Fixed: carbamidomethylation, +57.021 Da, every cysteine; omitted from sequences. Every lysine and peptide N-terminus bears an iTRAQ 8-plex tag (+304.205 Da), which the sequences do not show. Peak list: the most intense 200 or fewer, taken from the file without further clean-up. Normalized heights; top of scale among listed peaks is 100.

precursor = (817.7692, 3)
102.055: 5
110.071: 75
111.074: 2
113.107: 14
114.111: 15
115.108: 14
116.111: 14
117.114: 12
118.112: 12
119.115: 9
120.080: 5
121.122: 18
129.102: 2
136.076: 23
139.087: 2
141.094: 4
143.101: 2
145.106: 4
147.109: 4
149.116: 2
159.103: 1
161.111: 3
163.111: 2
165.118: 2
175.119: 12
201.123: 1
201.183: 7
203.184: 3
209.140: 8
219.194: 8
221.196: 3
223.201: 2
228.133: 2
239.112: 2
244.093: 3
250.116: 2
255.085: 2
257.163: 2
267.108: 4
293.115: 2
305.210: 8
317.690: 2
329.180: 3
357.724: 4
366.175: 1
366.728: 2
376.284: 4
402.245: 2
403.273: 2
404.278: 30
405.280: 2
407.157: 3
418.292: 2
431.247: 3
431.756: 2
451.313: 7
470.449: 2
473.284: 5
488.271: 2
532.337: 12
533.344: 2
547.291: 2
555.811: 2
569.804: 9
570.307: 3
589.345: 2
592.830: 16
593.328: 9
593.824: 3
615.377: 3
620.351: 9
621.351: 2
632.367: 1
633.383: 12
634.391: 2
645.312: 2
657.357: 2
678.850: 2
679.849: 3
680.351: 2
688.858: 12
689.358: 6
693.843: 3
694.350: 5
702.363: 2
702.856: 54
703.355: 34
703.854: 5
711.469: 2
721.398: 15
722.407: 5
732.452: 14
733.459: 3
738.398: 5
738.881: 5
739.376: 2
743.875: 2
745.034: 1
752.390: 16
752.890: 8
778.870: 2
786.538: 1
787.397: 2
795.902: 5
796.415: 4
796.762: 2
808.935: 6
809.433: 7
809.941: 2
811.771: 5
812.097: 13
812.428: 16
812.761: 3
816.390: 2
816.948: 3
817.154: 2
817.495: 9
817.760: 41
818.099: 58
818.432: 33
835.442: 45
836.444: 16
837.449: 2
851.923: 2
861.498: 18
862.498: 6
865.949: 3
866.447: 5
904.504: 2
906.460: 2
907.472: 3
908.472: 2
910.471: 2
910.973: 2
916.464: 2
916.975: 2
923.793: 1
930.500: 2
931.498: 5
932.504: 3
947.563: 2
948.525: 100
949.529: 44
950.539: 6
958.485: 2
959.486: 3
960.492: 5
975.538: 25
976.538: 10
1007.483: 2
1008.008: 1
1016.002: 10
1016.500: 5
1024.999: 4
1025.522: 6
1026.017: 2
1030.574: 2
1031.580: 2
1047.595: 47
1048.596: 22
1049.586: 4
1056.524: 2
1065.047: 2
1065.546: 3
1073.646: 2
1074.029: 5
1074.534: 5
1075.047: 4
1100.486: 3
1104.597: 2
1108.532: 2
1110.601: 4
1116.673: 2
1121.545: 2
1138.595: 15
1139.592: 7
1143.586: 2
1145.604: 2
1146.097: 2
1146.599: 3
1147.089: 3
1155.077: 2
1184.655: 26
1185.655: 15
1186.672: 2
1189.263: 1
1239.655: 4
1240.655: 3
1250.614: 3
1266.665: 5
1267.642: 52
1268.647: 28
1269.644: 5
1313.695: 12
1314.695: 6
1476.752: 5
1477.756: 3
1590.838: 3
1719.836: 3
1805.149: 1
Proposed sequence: VQTVENYEHVLNTFAQVR
Probability correct: 0.99
Mods: only the fixed ones
Formula: C102[13C]7H171N30[15N]O33
Protein match: 2-dehydro-3-deoxy-phosphogluconate aldolase (PTTT1_LOCUS46419, A0A8J9XBQ2)
Order taken from the database: Q16-V17
Annotation:
* 102.055 = imm(E)
* 110.071 = imm(H)
* 111.074 = imm(H) iso1
* 113.107 = tag reporter
* 114.111 = tag reporter
* 115.108 = tag reporter
* 116.111 = tag reporter
* 117.114 = tag reporter
* 118.112 = tag reporter
* 119.115 = tag reporter
* 121.122 = tag reporter
* 136.076 = imm(Y)
* 175.119 = y(1)
* 201.123 = int. TV
* 228.133 = int. LN
* 239.112 = int. EH-CO
* 244.093 = int. EN
* 257.163 = y(2)-NH3
* 267.108 = int. EH
* 293.115 = int. YE
* 305.210 = tag ion
* 329.180 = int. QTV
* 366.175 = int. EHV
* 376.284 = a(1)
* 402.245 = y(3)
* 404.278 = b(1)
* 405.280 = b(1) iso1
* 407.157 = int. ENY
* 473.284 = y(4)
* 532.337 = b(2)
* 533.344 = b(2) iso1
* 592.830 = y(10)(2+)
* 593.328 = y(10)(2+) iso1
* 593.824 = y(10)(2+) iso2
* 615.377 = b(3)-H2O
* 620.351 = y(5)
* 621.351 = y(5) iso1
* 633.383 = b(3)
* 634.391 = b(3) iso1
* 657.357 = y(11)(2+)
* 693.843 = b(9)-H2O(2+)
* 694.350 = b(9)-NH3(2+)
* 702.856 = b(9)(2+)
* 703.355 = b(9)(2+) iso1
* 703.854 = b(9)(2+) iso2
* 721.398 = y(6)
* 722.407 = y(6) iso1
* 732.452 = b(4)
* 733.459 = b(4) iso1
* 738.881 = y(12)(2+)
* 739.376 = y(12)(2+) iso1
* 743.875 = b(10)-NH3(2+)
* 752.390 = b(10)(2+)
* 752.890 = b(10)(2+) iso1
* 787.397 = y(13)-NH3(2+)
* 795.902 = y(13)(2+)
* 808.935 = b(11)(2+)
* 809.433 = b(11)(2+) iso1
* 809.941 = b(11)(2+) iso2
* 811.771 = parent-H2O(3+)
* 812.097 = parent-NH3(3+)
* 812.428 = parent-NH3(3+) iso1
* 812.761 = parent-NH3(3+) iso2
* 835.442 = y(7)
* 836.444 = y(7) iso1
* 837.449 = y(7) iso2
* 851.923 = y(14)-NH3(2+)
* 861.498 = b(5)
* 862.498 = b(5) iso1
* 865.949 = b(12)(2+)
* 866.447 = b(12)(2+) iso1
* 907.472 = b(13)-H2O(2+)
* 916.464 = b(13)(2+)
* 930.500 = y(8)-H2O
* 931.498 = y(8)-NH3
* 932.504 = y(8)-NH3 iso1
* 948.525 = y(8)
* 949.529 = y(8) iso1
* 950.539 = y(8) iso2
* 960.492 = y(16)(2+)
* 975.538 = b(6)
* 976.538 = b(6) iso1
* 1016.002 = y(17)-NH3(2+)
* 1016.500 = y(17)-NH3(2+) iso1
* 1025.522 = b(15)(2+)
* 1026.017 = b(15)(2+) iso1
* 1030.574 = y(9)-NH3
* 1031.580 = y(9)-NH3 iso1
* 1047.595 = y(9)
* 1048.596 = y(9) iso1
* 1110.601 = a(7)
* 1138.595 = b(7)
* 1139.592 = b(7) iso1
* 1184.655 = y(10)
* 1185.655 = y(10) iso1
* 1239.655 = a(8)
* 1240.655 = a(8) iso1
* 1250.614 = b(8)-NH3
* 1267.642 = b(8)
* 1268.647 = b(8) iso1
* 1269.644 = b(8) iso2
* 1313.695 = y(11)
* 1314.695 = y(11) iso1
* 1476.752 = y(12)
* 1477.756 = y(12) iso1
* 1719.836 = y(14)

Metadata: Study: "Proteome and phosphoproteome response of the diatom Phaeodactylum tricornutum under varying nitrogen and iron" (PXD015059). Sample organism: Phaeodactylum tricornutum. Proteins were digested with trypsin. Instrument of acquisition: LTQ Orbitrap Velos.